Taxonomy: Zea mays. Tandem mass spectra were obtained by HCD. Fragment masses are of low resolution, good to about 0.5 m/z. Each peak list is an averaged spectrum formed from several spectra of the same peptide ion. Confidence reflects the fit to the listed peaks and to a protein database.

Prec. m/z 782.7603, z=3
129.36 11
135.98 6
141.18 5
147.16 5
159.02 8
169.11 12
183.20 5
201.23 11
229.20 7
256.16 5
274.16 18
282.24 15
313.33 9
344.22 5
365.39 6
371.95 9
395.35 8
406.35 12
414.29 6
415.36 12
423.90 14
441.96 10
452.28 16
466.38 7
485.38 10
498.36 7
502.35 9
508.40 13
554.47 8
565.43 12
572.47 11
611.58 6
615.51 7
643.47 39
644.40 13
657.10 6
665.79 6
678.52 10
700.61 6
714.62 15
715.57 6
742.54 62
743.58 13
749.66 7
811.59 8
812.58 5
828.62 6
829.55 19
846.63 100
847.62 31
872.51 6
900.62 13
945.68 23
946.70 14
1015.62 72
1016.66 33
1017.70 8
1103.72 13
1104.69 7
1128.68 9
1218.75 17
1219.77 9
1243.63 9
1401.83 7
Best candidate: RASVASAVSADLDSAVPALLSFAK
How sure: 99%
PTMs: none
Theoretical neutral mass: 2345.2591 Da
Explained intensity: 74%
Backbone bonds with an ion: 19 of 23
Order not fixed by the main ion series: R1-V4, F22-A23
Fragment ions:
y1+	147.16
y3+	365.39
y3++	183.20
y4+	452.28
y5+	565.43
y6+	678.52
y7+	749.66
y8+	846.63
y8++	423.90
y9+	945.68
y11+	1103.72
y12+	1218.75
b4+	414.29
b5+	485.38
b6+	572.47
b7+	643.47
b8+	742.54
b8++	371.95
b9+	829.55
b9++	415.36
b10+	900.62
b11+	1015.62
b11++	508.40
b12+	1128.68
b13+	1243.63
b14++	665.79
b15+	1401.83
y2-NH3+	201.23
y8-H2O+	828.62
b6-H2O+	554.47
b9-H2O+	811.59
b14-H2O++	657.10
a7+	615.51
a10+	872.51
b7+ 13C	644.40
b8+ 13C	743.58
y8+ 13C	847.62
y9+ 13C	946.70
y11+ 13C	1104.69
y12+ 13C	1219.77